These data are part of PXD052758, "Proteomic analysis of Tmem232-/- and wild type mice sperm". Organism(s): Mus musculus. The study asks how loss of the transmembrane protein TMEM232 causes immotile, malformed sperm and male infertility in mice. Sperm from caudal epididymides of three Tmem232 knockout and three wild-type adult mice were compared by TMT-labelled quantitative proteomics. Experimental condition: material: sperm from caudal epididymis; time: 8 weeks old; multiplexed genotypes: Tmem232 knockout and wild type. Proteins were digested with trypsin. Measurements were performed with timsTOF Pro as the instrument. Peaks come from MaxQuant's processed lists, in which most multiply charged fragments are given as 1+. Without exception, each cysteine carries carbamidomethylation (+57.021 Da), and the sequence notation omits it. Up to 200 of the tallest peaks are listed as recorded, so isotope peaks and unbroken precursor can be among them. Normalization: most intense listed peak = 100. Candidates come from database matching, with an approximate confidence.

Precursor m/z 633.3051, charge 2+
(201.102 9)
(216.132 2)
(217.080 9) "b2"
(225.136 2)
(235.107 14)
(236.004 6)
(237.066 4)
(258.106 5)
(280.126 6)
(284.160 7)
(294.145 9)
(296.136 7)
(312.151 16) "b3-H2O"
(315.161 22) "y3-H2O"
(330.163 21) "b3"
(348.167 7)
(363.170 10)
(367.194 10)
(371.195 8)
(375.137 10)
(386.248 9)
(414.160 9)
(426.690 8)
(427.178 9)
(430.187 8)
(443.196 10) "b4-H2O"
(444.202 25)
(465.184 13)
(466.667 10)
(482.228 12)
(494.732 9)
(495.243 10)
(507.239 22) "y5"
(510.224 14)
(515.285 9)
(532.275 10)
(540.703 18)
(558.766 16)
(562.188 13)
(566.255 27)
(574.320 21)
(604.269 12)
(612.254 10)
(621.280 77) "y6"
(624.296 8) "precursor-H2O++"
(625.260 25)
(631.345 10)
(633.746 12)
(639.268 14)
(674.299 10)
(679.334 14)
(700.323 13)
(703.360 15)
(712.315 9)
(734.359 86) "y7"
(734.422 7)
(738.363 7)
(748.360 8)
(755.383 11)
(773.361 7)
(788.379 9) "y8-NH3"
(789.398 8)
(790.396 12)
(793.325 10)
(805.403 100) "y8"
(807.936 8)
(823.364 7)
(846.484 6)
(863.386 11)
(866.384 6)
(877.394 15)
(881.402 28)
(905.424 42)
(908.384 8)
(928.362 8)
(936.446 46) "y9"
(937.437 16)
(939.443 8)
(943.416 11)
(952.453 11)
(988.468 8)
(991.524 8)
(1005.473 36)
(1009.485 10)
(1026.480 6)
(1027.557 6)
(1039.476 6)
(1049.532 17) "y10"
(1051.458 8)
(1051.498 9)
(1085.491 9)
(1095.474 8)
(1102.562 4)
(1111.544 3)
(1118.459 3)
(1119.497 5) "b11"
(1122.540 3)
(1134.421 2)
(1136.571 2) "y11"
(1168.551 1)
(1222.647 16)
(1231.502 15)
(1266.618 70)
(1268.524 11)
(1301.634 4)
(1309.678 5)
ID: ESLMALNSSEGK
Confidence in the match: 99%
Modified residues: none
Molecular formula: C51H88N14O21S
Monoisotopic mass: 1264.5969 Da
Intensity explained: 31%
Source protein: Nesprin-2 (Syne2, Q6ZWQ0)
Location: 2052-2063
Precursor neutral mass: 1264.596 Da